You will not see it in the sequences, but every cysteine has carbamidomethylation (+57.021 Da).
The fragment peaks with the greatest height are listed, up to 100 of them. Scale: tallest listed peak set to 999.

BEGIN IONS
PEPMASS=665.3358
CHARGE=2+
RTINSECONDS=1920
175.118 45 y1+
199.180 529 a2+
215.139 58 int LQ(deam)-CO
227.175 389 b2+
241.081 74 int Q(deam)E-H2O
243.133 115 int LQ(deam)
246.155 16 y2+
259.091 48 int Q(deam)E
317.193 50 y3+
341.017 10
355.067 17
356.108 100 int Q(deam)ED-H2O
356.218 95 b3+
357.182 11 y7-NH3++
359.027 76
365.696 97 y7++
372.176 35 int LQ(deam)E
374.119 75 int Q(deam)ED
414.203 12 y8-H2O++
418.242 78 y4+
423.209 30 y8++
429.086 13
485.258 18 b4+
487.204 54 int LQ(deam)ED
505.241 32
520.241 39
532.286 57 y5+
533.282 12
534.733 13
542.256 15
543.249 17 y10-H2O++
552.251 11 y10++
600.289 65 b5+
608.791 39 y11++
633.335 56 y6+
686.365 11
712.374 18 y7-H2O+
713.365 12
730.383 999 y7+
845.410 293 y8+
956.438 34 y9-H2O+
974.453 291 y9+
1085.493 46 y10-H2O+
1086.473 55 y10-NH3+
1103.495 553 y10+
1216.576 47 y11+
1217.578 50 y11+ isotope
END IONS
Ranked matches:
1. ILQ(deam)EDPTNTAAR - secure, 99%
Explained intensity: 95%; Protein's organism: Homo sapiens; Precursor neutral mass: 1328.657 Da

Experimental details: The biological source of the sample is Homo sapiens. Digest: trypsin. Ions fragmented via HCD.